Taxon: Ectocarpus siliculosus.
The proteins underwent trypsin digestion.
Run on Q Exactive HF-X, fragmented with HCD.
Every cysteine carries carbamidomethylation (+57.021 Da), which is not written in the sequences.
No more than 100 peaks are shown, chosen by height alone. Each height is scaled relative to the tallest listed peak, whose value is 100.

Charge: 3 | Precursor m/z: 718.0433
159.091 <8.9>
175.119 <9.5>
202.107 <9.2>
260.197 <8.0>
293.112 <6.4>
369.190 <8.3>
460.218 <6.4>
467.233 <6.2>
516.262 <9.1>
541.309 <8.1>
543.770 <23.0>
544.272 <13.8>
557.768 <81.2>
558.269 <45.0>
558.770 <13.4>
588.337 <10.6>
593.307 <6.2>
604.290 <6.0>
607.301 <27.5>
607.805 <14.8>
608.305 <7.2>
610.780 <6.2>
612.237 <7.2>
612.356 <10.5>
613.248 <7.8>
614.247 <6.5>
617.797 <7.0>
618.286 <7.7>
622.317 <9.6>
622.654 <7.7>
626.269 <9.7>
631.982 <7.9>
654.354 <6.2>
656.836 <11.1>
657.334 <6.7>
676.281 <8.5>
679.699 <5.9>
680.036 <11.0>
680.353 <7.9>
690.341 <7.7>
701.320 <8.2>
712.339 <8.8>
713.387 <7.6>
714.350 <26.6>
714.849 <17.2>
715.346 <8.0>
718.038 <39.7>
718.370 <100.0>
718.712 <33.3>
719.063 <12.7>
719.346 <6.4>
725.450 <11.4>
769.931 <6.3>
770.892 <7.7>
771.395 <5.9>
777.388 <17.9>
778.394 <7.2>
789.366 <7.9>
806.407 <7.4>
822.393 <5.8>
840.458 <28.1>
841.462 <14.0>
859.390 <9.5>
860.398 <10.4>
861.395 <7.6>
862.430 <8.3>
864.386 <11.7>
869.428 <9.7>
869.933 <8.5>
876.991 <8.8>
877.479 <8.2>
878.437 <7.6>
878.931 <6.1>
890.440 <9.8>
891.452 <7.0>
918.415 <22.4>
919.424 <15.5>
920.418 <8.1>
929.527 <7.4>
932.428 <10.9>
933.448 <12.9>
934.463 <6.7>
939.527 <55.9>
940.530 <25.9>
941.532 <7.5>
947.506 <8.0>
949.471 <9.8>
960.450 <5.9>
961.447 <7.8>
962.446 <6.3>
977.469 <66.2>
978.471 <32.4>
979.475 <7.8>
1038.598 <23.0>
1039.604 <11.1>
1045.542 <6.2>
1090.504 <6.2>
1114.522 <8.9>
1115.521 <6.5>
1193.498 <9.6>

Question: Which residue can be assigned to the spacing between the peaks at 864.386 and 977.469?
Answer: The interval measures 113.083 and matches leucine or isoleucine (L/I), residue mass 113.084.

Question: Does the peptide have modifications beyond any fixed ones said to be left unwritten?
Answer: Negative.

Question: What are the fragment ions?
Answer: y2 260.197, y5 541.309, y8 840.458, y9 939.527, y10 1038.598, y19^3+ 679.699, b7 701.320, b8 864.386, b9 977.469, b10 1114.522, b10^2+ 557.768, b11^2+ 607.301, b12^2+ 656.836, b13^2+ 714.350, b14^2+ 770.892, b15^2+ 806.407, b17^2+ 878.437, b9-NH3 960.450, b17-H2O^2+ 869.428, a9 949.471, parent^3+ 718.038, b10^2+ iso1 558.269, b10^2+ iso2 558.770, b11^2+ iso1 607.805, b11^2+ iso2 608.305, b12^2+ iso1 657.334, y19^3+ iso1 680.036, b13^2+ iso1 714.849, b13^2+ iso2 715.346, parent^3+ iso1 718.370, b14^2+ iso1 771.395, y8 iso1 841.462, b17-H2O^2+ iso1 869.933, b17^2+ iso1 878.931, y9 iso1 940.530, y9 iso2 941.532, b9 iso1 978.471, b9 iso2 979.475, y10 iso1 1039.604, b10 iso1 1115.521

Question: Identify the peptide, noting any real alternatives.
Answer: {"DGTGVRDYIHVVDLASGHLK": "confident"}